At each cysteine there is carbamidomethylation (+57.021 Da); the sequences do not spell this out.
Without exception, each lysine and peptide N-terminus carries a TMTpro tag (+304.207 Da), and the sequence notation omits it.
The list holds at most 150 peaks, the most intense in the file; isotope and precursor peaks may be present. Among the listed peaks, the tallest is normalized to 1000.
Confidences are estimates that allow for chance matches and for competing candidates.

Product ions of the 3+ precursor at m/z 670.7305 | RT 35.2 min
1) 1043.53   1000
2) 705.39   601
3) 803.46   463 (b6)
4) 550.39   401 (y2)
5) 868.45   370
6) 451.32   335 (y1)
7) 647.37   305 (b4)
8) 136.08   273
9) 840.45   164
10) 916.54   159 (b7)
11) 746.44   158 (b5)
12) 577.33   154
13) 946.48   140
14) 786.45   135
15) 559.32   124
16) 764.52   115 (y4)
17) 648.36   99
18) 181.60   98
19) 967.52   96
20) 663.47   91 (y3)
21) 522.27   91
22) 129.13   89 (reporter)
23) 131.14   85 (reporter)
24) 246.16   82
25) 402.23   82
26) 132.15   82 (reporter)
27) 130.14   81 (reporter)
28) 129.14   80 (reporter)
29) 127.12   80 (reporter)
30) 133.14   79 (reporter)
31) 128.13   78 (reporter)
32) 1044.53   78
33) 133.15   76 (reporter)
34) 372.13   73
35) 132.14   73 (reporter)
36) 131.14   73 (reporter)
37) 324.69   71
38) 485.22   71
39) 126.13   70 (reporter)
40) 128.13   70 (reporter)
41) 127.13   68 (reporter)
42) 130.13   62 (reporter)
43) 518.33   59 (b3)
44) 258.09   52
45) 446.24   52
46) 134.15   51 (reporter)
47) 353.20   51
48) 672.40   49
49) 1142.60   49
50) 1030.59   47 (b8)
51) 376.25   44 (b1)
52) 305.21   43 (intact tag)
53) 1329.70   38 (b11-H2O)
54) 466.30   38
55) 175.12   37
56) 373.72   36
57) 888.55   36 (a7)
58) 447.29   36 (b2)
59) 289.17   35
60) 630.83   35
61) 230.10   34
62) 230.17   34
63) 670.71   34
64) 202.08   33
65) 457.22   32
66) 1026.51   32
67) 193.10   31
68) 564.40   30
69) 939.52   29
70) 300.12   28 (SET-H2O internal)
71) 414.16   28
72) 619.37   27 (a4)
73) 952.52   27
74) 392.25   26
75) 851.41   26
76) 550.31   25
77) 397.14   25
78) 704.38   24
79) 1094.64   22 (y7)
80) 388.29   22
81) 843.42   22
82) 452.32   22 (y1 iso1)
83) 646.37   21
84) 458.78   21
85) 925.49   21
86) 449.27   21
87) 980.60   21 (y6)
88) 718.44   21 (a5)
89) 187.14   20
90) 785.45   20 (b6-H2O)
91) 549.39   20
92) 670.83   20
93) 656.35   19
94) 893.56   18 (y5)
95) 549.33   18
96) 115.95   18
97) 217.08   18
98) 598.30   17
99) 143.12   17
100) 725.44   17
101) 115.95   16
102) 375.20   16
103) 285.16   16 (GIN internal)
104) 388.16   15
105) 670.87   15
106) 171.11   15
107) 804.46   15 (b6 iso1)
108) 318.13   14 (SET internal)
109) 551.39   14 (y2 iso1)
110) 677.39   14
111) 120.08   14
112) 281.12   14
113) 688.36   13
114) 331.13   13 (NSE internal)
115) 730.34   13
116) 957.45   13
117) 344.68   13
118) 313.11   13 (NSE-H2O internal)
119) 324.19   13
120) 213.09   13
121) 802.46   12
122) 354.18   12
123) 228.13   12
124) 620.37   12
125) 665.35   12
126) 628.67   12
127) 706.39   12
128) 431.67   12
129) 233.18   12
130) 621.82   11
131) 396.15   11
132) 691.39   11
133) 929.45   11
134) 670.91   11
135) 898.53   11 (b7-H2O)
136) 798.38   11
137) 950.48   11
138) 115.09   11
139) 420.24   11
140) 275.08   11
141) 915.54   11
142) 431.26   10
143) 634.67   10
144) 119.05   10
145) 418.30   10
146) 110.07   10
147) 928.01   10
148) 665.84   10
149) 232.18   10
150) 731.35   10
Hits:
#1 AAAEVGINSETIVK	high
Share of listed intensity explained: 41% | Organism: Mus musculus | Measured neutral mass: 2009.170 Da | Residues whose order the peaks leave open: none

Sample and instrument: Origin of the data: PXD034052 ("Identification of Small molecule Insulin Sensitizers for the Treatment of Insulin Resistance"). Species of origin: Mus musculus. Conditions of this sample: multiplex: pooled TMTpro-16plex channels of mixed experimental conditions. The proteins were cleaved with trypsin. Recorded with HCD fragmentation (instrument: Orbitrap Eclipse).